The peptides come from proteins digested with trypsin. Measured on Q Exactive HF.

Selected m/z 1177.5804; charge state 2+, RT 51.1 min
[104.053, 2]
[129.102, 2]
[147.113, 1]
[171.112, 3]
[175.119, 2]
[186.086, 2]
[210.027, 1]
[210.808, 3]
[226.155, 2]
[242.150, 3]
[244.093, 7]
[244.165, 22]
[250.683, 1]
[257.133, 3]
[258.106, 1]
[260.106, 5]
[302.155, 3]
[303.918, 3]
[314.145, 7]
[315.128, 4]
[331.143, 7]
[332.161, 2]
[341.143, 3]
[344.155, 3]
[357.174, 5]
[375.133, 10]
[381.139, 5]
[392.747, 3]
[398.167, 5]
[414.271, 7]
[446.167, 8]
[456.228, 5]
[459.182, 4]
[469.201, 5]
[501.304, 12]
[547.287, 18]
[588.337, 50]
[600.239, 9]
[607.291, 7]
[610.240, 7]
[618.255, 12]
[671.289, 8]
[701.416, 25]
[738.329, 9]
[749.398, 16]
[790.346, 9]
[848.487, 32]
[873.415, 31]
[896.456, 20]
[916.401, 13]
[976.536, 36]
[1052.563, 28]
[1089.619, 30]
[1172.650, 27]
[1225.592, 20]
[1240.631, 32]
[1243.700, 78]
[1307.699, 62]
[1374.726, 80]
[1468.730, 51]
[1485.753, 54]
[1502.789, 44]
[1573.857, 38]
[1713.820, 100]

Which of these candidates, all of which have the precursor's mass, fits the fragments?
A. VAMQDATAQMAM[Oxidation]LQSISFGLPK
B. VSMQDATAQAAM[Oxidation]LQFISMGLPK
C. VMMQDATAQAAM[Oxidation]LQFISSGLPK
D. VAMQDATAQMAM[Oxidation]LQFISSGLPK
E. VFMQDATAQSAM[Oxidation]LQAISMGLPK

Answer: D

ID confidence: 95%
Not ruled out: VAMQDATAQM[Oxidation]AMLQFISSGLPK: 5%
Ion assignments (best match): y1 (147.11); y2 (244.17); y4 (414.27); y5 (501.30); y6 (588.34); y7 (701.42); y8 (848.49); y9 (976.54); y10 (1089.62); y12 (1307.70); b2 (171.11); b3 (302.16); y1-18 (129.10); y2-18 (226.16); y12-64 (1243.70); y17-18^2+ (896.46); internal QDA (315.13); internal AMQ (331.14); internal AM[Oxidation]L (332.16); internal MQD (375.13); internal AMQD (446.17); Imm-M (104.05)